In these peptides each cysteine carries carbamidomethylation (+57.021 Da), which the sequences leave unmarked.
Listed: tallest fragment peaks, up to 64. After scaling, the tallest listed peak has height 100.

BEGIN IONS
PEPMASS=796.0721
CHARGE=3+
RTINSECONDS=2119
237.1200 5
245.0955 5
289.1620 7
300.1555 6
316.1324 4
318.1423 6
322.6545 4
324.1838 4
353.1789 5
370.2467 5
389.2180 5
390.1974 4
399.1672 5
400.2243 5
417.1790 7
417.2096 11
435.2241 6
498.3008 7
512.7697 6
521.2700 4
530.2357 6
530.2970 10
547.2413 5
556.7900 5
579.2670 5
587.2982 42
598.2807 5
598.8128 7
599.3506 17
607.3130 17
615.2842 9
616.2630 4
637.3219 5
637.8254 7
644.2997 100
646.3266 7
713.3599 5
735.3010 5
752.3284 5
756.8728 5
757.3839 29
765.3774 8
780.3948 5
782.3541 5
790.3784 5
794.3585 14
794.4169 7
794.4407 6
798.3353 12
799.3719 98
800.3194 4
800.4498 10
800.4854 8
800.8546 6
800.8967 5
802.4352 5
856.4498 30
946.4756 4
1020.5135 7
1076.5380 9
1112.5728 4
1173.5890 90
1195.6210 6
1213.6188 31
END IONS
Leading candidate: KLQQTPTPM[+15.9949]ATPGYVIPEENR (confidence 0.99)
Mods: oxidation on M9
Calculated mass: 2385.1998 Da
Mass error: -2.3 ppm
Matched intensity: 63%
Backbone bonds with an ion: 12 of 20
Measured neutral mass: 2385.194 Da
Order not fixed by the main ion series: K1-Q3, P6-M9, G13-Y14, N20-R21
Peak annotations:
y2 +NR	289.1620
y4 +EE	547.2413
y5 +P	644.2997
y5(2+)	322.6545
y6 +I	757.3839
y7 +V	856.4498
y9 +GY	1076.5380
y10 +P	1173.5890
y10(2+)	587.2982
y11(2+) +T	637.8254
b3 +KLQ	370.2467
b4 +Q	498.3008
b5 +T	599.3506
b9(2+)	521.2700
b10 +A	1112.5728
b10(2+)	556.7900
b11 +T	1213.6188
b11(2+)	607.3130
b9-17(2+)	512.7697
b11-18	1195.6210
b11-17(2+)	598.8128
b14-18(2+)	756.8728
int. PM[+15.9949]	245.0955
int. TPT	300.1555
int. PM[+15.9949]A	316.1324
int. PGY	318.1423
int. TPM[+15.9949]A	417.1790
int. PGYV	417.2096
int. PGYVI	530.2970
int. PTPM[+15.9949]AT	615.2842

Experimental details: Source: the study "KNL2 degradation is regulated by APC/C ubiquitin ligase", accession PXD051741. Sample source (organism): Arabidopsis thaliana. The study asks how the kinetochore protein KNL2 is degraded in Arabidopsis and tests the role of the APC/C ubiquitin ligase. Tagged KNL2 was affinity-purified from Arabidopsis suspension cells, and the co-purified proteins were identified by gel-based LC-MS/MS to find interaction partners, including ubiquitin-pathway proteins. Conditions of this sample: extract: IgG bead affinity purification, in-gel tryptic digest. The digest was prepared with trypsin. The mass spectrometer was maXis.